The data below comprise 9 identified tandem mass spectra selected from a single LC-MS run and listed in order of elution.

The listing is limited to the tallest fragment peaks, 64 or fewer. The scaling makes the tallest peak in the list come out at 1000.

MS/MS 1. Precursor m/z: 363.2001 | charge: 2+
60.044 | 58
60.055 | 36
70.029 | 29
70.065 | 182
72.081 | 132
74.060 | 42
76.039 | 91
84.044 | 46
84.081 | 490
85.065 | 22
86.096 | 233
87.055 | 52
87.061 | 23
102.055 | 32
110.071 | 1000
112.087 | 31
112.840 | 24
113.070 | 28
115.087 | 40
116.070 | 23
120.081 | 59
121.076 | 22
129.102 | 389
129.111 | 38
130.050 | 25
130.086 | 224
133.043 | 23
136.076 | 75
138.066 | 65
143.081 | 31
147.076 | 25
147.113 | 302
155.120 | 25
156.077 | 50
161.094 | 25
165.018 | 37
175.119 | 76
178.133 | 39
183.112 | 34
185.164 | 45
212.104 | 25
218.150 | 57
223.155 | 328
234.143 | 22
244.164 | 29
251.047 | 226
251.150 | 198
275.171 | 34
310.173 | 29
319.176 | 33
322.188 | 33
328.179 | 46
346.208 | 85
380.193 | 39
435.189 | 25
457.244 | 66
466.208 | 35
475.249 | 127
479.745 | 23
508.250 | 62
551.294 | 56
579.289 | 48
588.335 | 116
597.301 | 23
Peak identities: {"84.044": "Imm-E-H2O", "84.081": "Imm-K-NH3", "86.096": "Imm-L/I", "102.055": "Imm-E", "110.071": "Imm-H", "129.102": "y1-H2O+", "130.086": "y1-NH3+", "147.113": "y1+", "218.150": "y2+", "223.155": "a2+", "251.150": "b2+", "275.171": "y3+", "346.208": "y4+", "380.193": "b3+", "457.244": "y5-H2O+", "475.249": "y5+", "508.250": "b5+", "551.294": "a6+", "579.289": "b6+", "588.335": "y6+"}
Candidate sequences:
1. HIEAGAK (prob. 99%)

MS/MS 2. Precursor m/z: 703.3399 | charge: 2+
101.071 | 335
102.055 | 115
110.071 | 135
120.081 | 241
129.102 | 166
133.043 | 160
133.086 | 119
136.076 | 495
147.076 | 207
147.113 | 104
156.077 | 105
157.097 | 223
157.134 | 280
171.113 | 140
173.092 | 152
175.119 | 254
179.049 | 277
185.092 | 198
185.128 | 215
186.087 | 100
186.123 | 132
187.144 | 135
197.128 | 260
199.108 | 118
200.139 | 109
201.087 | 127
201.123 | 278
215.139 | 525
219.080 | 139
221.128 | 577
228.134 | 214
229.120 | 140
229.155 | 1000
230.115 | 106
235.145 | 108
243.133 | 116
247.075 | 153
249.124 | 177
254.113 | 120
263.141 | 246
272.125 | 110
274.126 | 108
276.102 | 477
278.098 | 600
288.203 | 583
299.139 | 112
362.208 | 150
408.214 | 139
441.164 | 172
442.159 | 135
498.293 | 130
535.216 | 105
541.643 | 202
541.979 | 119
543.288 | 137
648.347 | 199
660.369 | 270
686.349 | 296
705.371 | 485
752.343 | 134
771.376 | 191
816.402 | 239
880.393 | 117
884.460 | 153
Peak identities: {"102.055": "Imm-E", "136.076": "Imm-Y", "157.097": "a2+", "175.119": "y1+", "185.092": "b2+", "254.113": "b3-H2O+", "272.125": "b3+", "543.288": "y5+", "771.376": "y7+", "884.460": "y8+"}
Candidate sequences:
1. SPSSYLNNPAAER (prob. 90%)

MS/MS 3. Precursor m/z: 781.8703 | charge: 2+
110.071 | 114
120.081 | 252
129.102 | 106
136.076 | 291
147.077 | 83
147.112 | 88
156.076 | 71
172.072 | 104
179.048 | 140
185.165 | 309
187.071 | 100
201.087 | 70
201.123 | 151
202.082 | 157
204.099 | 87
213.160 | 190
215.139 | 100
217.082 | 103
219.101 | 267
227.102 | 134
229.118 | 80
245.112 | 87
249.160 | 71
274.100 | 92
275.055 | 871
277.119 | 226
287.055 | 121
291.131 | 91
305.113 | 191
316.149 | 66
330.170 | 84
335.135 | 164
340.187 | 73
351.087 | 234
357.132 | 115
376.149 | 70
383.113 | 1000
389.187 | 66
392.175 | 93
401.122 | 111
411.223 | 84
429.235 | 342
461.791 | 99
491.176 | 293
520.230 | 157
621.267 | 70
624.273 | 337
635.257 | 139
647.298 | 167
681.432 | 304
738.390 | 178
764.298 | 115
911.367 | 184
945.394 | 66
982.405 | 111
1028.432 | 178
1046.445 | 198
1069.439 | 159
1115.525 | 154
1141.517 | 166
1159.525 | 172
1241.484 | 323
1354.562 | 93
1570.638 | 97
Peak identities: {"129.102": "y1-H2O+", "136.076": "Imm-Y", "147.112": "y1+", "172.072": "b2+", "335.135": "b3+", "681.432": "y6+", "1115.525": "y9+"}
Candidate sequences:
1. GNYIC[+57.0215]C[+57.0215]NPPINLK (prob. 90%)

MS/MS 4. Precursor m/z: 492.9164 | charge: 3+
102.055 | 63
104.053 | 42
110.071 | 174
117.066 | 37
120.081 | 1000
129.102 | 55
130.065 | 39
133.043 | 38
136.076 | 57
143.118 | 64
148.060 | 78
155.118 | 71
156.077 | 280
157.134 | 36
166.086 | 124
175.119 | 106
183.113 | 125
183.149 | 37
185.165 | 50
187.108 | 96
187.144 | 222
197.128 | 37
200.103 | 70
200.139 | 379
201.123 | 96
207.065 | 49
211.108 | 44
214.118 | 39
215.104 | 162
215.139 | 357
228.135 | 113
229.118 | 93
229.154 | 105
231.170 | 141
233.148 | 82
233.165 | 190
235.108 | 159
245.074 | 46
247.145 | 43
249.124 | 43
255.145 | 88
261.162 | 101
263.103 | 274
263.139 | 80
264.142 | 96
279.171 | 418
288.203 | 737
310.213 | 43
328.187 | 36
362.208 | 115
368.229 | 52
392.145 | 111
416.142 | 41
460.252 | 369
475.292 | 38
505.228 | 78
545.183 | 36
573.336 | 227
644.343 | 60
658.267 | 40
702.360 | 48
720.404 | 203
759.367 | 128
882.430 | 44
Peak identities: {"102.055": "Imm-E", "120.081": "Imm-F", "175.119": "y1+", "200.139": "a2+", "211.108": "b2-NH3+", "228.135": "b2+", "288.203": "y2+", "416.142": "internal NGED", "460.252": "y4+", "573.336": "y5+", "658.267": "b6+", "720.404": "y6+"}
Candidate sequences:
1. INGEDEVFIGDIR (prob. 99%)

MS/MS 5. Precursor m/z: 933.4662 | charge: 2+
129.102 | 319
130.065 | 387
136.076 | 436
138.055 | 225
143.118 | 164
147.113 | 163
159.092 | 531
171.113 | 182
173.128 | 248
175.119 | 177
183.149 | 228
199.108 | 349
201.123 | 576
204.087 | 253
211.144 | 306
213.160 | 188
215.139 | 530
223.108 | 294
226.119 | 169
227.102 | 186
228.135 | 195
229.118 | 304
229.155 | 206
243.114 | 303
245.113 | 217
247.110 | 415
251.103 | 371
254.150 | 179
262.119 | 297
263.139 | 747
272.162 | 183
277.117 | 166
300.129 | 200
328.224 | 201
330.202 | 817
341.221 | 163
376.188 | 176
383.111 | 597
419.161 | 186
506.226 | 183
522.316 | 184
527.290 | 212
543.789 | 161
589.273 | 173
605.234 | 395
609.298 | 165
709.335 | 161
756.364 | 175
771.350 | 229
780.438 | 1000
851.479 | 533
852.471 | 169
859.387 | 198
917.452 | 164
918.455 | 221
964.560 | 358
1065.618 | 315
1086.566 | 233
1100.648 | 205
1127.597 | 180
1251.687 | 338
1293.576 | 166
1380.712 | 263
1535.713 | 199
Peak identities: {"159.092": "Imm-W", "175.119": "y1+", "226.119": "internal APG", "228.135": "internal GVA", "254.150": "internal PGV", "300.129": "b3+", "527.290": "y5+", "780.438": "y8+", "851.479": "y9+", "964.560": "y10+", "1065.618": "y11+", "1251.687": "y12+", "1380.712": "y13+"}
Candidate sequences:
1. NGQWEWTLAPGVAPSPR (prob. 99%)

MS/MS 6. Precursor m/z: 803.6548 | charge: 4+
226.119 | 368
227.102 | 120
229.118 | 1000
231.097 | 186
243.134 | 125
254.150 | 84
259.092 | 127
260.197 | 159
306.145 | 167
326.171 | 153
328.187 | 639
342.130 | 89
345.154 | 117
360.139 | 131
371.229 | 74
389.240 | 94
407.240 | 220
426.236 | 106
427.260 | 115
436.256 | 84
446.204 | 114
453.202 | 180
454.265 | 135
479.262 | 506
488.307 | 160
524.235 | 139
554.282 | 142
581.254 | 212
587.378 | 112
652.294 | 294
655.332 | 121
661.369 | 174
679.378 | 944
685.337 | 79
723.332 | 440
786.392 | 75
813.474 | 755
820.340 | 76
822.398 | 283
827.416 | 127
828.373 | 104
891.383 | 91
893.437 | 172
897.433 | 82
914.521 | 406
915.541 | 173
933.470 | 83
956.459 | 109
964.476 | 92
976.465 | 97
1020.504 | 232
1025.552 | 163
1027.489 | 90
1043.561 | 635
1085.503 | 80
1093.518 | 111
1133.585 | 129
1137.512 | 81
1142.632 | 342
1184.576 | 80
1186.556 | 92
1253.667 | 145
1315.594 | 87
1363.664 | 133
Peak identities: {"227.102": "internal PE", "229.118": "b2+", "231.097": "internal ET", "243.134": "internal IE", "259.092": "internal EE", "260.197": "y2+", "326.171": "internal PEV", "328.187": "b3+", "342.130": "internal EET-H2O", "360.139": "internal EET", "371.229": "y3-H2O+", "389.240": "y3+", "407.240": "y7++", "427.260": "b4+", "488.307": "y4+", "554.282": "internal PEVVE", "587.378": "y5+", "685.337": "b6+", "786.392": "b7+", "813.474": "y7+", "914.521": "y8+", "1025.552": "y9-H2O+", "1043.561": "y9+", "1142.632": "y10+", "1253.667": "b11+"}
Candidate sequences:
1. DLVVEETEKPIEETEEAQVETPEVVEIK (prob. 99%)

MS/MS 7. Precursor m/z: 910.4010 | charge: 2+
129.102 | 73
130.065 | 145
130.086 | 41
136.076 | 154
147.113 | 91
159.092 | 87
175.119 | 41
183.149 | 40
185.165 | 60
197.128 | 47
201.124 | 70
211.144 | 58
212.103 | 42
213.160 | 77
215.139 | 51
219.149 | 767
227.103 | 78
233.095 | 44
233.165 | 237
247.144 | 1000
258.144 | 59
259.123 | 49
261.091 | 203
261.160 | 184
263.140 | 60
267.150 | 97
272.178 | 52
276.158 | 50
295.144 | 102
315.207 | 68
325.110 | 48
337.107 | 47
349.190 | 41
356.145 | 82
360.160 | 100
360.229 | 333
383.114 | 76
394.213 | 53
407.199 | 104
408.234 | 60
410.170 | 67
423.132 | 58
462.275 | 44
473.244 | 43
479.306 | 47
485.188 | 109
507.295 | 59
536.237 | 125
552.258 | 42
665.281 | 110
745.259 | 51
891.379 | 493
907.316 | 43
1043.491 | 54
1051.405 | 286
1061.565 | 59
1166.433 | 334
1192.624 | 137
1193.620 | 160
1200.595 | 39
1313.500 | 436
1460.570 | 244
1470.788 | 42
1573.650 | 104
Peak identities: {"129.102": "y1-H2O+", "130.086": "y1-NH3+", "147.113": "y1+", "185.165": "internal VL-CO", "213.160": "internal VL", "219.149": "a2+", "227.103": "internal PE", "233.095": "internal EM-CO", "233.165": "internal LF-CO", "247.144": "b2+", "258.144": "y2-H2O+", "261.091": "internal EM", "261.160": "internal LF", "267.150": "internal FF-CO", "276.158": "y2+", "295.144": "internal FF", "356.145": "internal PEE", "360.229": "b3+", "407.199": "y3+", "410.170": "internal FFD", "423.132": "internal FDC[+57.0215]", "485.188": "internal PEEE", "507.295": "b4+", "536.237": "y4+", "665.281": "y5+", "891.379": "y7+", "1051.405": "y8+", "1166.433": "y9+", "1313.500": "y10+", "1460.570": "y11+", "1573.650": "y12+"}
Candidate sequences:
1. FVLFFDC[+57.0215]PEEEMEK (prob. 99%)

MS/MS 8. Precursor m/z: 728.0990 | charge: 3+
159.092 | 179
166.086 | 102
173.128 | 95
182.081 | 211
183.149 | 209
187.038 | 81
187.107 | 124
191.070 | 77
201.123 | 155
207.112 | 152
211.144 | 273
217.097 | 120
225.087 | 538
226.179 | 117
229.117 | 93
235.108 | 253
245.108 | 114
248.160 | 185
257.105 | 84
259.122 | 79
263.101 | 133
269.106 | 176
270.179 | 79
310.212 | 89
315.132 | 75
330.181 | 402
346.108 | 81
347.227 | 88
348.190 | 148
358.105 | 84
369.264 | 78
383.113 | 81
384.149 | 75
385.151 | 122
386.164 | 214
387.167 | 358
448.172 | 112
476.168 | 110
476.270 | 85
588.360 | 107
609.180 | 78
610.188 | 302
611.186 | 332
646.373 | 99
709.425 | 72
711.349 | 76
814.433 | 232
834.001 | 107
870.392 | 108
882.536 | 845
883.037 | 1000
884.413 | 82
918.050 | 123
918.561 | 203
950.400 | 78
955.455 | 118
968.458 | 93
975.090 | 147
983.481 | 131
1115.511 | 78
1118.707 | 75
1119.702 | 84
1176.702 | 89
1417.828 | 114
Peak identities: {"207.112": "a2+", "217.097": "b2-H2O+", "235.108": "b2+", "248.160": "y2+", "310.212": "internal PLV", "330.181": "b3-H2O+", "347.227": "y3+", "348.190": "b3+", "476.270": "y4+", "646.373": "y6+", "834.001": "y15++", "882.536": "y16++", "883.037": "y16++ isotope", "918.050": "y17++"}
Candidate sequences:
1. FSLAPLVPRLSELLGIEVTK (prob. 90%)

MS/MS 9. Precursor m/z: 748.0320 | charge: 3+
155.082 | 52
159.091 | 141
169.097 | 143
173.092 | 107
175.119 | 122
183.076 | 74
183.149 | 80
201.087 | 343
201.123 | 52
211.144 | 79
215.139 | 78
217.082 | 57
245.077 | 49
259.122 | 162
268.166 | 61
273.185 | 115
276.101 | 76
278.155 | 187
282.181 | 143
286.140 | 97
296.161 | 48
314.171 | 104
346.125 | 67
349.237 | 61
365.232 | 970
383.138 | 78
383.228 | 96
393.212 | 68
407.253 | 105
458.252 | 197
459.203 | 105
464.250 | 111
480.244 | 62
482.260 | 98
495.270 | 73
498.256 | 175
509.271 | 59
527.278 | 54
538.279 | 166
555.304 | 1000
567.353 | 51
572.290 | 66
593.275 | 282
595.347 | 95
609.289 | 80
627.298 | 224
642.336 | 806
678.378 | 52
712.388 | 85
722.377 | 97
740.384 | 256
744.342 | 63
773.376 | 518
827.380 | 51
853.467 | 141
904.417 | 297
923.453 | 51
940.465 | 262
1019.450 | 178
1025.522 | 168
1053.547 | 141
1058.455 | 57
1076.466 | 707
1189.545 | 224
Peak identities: {"159.091": "Imm-W", "169.097": "internal PA", "173.092": "a2+", "175.119": "y1+", "183.076": "b2-H2O+", "183.149": "internal LP-CO", "201.087": "b2+", "211.144": "internal LP", "215.139": "internal LT", "217.082": "internal TD", "245.077": "internal DE", "278.155": "y4++", "282.181": "internal ALP", "286.140": "internal IGD", "296.161": "b3-H2O+", "314.171": "b3+", "346.125": "internal TDE", "383.228": "internal PALT", "393.212": "b4-H2O+", "458.252": "y3+", "464.250": "b5-H2O+", "482.260": "b5+", "498.256": "internal PALTD", "538.279": "y4-NH3+", "555.304": "y4+", "567.353": "a6+", "595.347": "b6+", "627.298": "internal PALTDE", "642.336": "y5+", "678.378": "b7-H2O+", "773.376": "y6+", "904.417": "y7+", "940.465": "b9+", "1019.450": "y8+", "1053.547": "b10+", "1058.455": "y9-H2O+", "1076.466": "y9+", "1189.545": "y10+"}
Candidate sequences:
1. EALPALTDELIGDMMSPPWR (prob. 99%)

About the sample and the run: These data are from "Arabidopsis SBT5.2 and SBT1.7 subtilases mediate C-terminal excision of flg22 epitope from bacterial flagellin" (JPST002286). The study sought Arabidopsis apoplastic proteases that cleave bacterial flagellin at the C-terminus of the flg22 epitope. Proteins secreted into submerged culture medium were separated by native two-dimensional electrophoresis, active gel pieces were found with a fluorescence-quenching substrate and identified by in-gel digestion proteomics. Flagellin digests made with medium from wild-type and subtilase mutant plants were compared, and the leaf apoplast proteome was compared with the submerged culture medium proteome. Experimental condition: organism: Arabidopsis thaliana; strain: Columbia; material: leaf apoplastic fluid; genotype: wild type; extract: Lys-C/trypsin digest. Protease used: trypsin. Peptides were fragmented with HCD and the spectra were recorded on Q Exactive.